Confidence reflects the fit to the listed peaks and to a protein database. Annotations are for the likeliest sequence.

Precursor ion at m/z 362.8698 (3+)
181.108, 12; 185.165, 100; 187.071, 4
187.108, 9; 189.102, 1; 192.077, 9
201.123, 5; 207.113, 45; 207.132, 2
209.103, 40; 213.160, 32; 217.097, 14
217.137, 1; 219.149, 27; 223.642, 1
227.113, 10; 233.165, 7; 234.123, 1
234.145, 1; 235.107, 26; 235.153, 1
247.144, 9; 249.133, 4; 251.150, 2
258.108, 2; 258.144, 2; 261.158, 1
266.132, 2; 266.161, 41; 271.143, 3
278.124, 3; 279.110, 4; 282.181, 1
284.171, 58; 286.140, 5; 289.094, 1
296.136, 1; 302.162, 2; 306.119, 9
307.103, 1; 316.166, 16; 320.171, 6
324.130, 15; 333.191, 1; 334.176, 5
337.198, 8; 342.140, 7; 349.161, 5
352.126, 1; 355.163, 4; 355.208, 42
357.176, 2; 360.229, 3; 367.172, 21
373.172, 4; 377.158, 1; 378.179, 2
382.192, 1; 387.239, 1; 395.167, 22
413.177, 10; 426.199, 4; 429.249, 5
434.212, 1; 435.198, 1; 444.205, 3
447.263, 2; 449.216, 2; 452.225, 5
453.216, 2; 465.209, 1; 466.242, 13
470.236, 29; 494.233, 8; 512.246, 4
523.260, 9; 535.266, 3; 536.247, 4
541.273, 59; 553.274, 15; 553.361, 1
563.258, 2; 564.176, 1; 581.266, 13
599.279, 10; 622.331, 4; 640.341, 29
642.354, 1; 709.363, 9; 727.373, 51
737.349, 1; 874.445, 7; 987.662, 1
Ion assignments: y2 +HK at 284.171; y3 +A at 355.208; y4 +D at 470.236; y5 +A at 541.273; y5^2+ at 271.143; y6 +V at 640.341; y7 +S at 727.373; y8 +F at 874.445; b2 +LV at 213.160; b3 +F at 360.229; b4 +S at 447.263; y2-18 at 266.161; y3-18 at 337.198; y4-18 at 452.225; y5-18 at 523.260; y6-18 at 622.331; y7-18 at 709.363; b4-18 at 429.249; a2 at 185.165; AH-28 internal at 181.108; AD internal at 187.071; SV internal at 187.108; FS-28 internal at 207.113; AH internal at 209.103; FS-18 internal at 217.097; VF-28 internal at 219.149; FS internal at 235.107; VF internal at 247.144; ADA internal at 258.108; SVA internal at 258.144; VAD internal at 286.140; VFS-18 internal at 316.166; DAH internal at 324.130; VFS internal at 334.176; VADA internal at 357.176; SVAD internal at 373.172; ADAH internal at 395.167
Ranking:
#1 LVFSVADAHK (99%)
Chemical formula: C50H79N13O14
Monoisotopic mass: 1085.5869 Da
Intensity explained: 77%
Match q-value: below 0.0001
Organism: Leishmania mexicana
Measured neutral mass: 1085.588 Da
Order not shown by the fragments: L1-V2, H9-K10

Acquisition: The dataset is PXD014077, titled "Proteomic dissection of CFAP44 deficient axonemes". The sample was sourced from Leishmania mexicana MHOM/GT/2001/U1103. Sample details: strain: MHOM/GT/2001/U1103 Cas9 T7; material: flagellar skeletons (axonemes) of promastigotes; genotype: parental (Cas9 T7); extract: detergent- and salt-insoluble flagellar skeleton fraction. Cleavage enzyme: trypsin. Instrument: Q Exactive, HCD.